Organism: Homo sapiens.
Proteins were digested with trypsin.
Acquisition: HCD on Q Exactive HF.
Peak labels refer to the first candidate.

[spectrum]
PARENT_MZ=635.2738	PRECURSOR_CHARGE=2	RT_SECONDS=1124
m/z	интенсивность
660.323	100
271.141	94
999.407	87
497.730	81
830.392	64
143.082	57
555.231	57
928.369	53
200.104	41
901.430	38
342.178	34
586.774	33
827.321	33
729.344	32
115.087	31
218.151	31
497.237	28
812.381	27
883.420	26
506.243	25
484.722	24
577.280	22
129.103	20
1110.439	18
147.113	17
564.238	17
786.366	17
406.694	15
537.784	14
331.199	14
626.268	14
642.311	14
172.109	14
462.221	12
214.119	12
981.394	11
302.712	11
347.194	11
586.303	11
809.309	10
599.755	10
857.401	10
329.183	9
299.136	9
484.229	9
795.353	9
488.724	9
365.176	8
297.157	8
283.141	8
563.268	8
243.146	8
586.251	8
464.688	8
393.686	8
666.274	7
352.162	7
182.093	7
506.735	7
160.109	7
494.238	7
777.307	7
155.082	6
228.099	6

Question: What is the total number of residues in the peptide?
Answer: 12 residues.

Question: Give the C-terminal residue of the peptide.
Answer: Lysine, written K.

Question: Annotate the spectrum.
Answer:
| m/z | ion |
|---|---|
| 147.113 | y1 |
| 218.151 | y2 |
| 347.194 | y3 |
| 462.221 | y4 |
| 563.268 | y5 |
| 660.323 | y6 |
| 827.321 | y7 |
| 928.369 | y8 |
| 464.688 | y8(2+) |
| 999.407 | y9 |
| 564.238 | y10(2+) |
| 599.755 | y11(2+) |
| 143.082 | b2 |
| 271.141 | b3 |
| 342.178 | b4 |
| 129.103 | y1-H2O |
| 329.183 | y3-H2O |
| 642.311 | y6-H2O |
| 729.344 | y7-H3PO4 |
| 809.309 | y7-H2O |
| 365.176 | y7-H3PO4(2+) |
| 830.392 | y8-H3PO4 |
| 901.430 | y9-H3PO4 |
| 981.394 | y9-H2O |
| 1110.439 | y10-NH3 |
| 555.231 | y10-H2O(2+) |
| 115.087 | a2 |
| 243.146 | a3 |
| 626.268 | p-H2O(2+) |
| 172.109 | internal-AQ-CO |
| 200.104 | internal-AQ |

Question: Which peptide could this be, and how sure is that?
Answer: AAQATS[+79.9663]PTDEAK, probability 0.99

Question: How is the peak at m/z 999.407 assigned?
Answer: Ion: y9. m/z: 999.407. Corresponds to the last 9 residues (ATSPTDEAK), charge 1+.

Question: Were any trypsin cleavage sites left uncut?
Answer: No missed sites.

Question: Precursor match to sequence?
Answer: Theoretical m/z 635.2716; mass error +3.5 ppm.

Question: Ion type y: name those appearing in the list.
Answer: y1, y2, y3, y4, y5, y6, y7, y8, y9, y10 and y11.